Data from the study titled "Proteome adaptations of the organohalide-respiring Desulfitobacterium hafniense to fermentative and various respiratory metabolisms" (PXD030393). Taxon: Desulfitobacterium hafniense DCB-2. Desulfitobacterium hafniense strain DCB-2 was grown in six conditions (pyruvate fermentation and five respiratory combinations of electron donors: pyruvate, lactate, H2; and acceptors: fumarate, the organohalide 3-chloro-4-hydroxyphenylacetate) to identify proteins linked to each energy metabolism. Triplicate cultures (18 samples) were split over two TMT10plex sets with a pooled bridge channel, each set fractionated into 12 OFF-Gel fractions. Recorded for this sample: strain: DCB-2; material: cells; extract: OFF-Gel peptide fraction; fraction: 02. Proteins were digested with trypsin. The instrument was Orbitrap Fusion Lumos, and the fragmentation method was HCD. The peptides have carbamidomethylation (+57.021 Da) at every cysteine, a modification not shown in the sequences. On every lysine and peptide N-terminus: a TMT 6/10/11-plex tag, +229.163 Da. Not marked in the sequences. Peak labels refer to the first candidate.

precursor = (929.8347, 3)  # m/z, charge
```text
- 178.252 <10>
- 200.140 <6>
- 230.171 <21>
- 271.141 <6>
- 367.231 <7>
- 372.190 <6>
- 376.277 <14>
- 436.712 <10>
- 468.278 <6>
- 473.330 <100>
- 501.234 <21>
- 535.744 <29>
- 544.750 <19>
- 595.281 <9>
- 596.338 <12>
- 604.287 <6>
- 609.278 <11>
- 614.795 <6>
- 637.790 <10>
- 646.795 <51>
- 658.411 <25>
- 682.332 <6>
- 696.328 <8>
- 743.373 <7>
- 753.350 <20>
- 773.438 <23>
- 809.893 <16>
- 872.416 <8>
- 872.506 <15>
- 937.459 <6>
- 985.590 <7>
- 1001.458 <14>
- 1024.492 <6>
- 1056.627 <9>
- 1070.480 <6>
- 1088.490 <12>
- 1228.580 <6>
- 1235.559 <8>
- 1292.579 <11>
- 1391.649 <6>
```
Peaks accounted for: 376.277 = y1 +K, 473.330 = y2 +P, 658.411 = y4 +GQ, 773.438 = y5 +D, 872.506 = y6 +V, 985.590 = y7 +L, 1056.627 = y8 +A, 367.231 = b1 +H, 468.278 = b2 +T, 596.338 = b3 +Q, 743.373 = b4 +M(ox), 372.190 = b4(2+), 872.416 = b5 +E, 436.712 = b5(2+), 1001.458 = b6 +E, 501.234 = b6(2+), 1088.490 = b7 +S, 544.750 = b7(2+), 1235.559 = b8 +F, 1292.579 = b9 +G, 646.795 = b9(2+), 1391.649 = b10 +V, 696.328 = b10(2+), 753.350 = b11(2+) +N, 809.893 = b12(2+) +I, 937.459 = b6-CH4SO, 1024.492 = b7-CH4SO, 1070.480 = b7-H2O, 535.744 = b7-H2O(2+), 609.278 = b8-H2O(2+), 1228.580 = b9-CH4SO, 637.790 = b9-H2O(2+), 271.141 = internal-GVN, 230.171 = whole tag
Top candidate: HTQM(ox)EESFGVNILALVDGQPK 99%
Modifications: oxidation on M4 | Precursor mass error: +5.2 ppm | Share of listed intensity explained: 92% | Bond coverage: 19 of 20 | Protein match: DNA gyrase subunit A (gyrA, B8FXX1) | Location: 325-345 | Organism: Desulfitobacterium hafniense | Observed mass: 2786.482 Da